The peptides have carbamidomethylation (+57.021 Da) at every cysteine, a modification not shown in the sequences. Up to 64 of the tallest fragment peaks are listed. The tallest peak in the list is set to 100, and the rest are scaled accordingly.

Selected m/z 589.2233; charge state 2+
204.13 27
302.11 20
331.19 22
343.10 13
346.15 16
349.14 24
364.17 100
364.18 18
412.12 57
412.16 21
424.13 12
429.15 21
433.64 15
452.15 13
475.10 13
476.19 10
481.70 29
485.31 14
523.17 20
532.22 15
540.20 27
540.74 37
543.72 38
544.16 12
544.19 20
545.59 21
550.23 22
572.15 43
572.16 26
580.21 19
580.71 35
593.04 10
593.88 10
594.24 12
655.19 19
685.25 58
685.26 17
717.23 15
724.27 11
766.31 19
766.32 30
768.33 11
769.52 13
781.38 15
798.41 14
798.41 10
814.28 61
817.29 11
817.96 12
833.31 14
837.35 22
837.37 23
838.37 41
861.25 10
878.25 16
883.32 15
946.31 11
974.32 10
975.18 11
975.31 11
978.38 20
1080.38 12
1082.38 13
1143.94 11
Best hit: PY(ph)ACLECGK (confidence 0.98)
PTMs: phosphorylation on Y2; Error: -2.1 ppm; Explained intensity: 37%; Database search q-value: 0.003; Source protein: Zinc finger protein 787 (ZNF787, Q6DD87); Organism: Homo sapiens
Identified fragments: {"y2": 204.13, "y3": 364.17, "y6": 766.32, "y7": 837.35, "y8": 1080.38, "b3": 412.12, "b4": 572.16, "b5": 685.25, "b6": 814.28, "b7": 974.32, "y3-H2O": 346.15, "a4": 544.16, "parent-H2O++": 580.21, "parent-NH3++": 580.71, "int Y(ph)AC": 475.10, "b7 M+1": 975.31}

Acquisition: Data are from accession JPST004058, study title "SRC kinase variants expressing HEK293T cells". Organism: Homo sapiens. Experimental condition: strain: HEK293T; material: cell lysate; extract: TiO2 phosphopeptide enrichment. The peptides come from proteins digested with trypsin.